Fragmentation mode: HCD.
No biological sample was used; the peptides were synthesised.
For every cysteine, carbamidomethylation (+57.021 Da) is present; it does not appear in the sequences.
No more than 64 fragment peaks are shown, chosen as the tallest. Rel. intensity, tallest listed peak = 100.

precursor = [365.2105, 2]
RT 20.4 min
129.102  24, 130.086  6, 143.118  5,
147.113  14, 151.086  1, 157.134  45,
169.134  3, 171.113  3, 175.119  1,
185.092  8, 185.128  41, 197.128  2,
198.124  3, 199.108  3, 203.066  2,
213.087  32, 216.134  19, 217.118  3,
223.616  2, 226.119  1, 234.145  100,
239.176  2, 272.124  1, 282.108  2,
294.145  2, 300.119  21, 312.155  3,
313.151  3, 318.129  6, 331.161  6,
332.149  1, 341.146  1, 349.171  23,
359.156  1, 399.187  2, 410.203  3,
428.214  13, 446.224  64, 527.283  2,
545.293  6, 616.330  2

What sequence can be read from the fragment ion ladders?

Since the precursor at m/z 365.2105 has charge 2+, its neutral mass is 728.406 Da.

y ions read from the C-terminal end; the starting point is water plus a proton (19.018):
y1 147.113: +128.095 = K
y2 234.145: +87.032 = S
y3 349.171: +115.026 = D
y4 446.224: +97.053 = P
y5 545.293: +99.069 = V
y6 616.330: +71.037 = A
Going from the last y ion to the whole peptide (MH+): 113.08 = L/I

Record: peptide LAVPDSK, matched; mass 728.407 Da, calculated. The ladders do not distinguish L from I.

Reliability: 0.99
Annotated peaks: 234.145 (y2) | 446.224 (y4) | 157.134 (a2) | 185.128 (b2) | 213.087 (int PD) | 129.102 (y1-H2O) | 349.171 (y3) | 300.119 (int PDS) | 216.134 (y2-H2O) | 147.113 (y1) | 428.214 (y4-H2O) | 185.092 (int PD-CO) | 331.161 (y3-H2O) | 545.293 (y5) | 130.086 (y1-NH3) | 143.118 (int AV-CO) | 169.134 (int VP-CO) | 171.113 (int AV) | 312.155 (int VPD) | 217.118 (y2-NH3) | 197.128 (int VP) | 223.616 (y4++) | 282.108 (int PDS-H2O) | 616.330 (y6) | 527.283 (y5-H2O) | 203.066 (int DS) | 399.187 (int VPDS) | 332.149 (y3-NH3)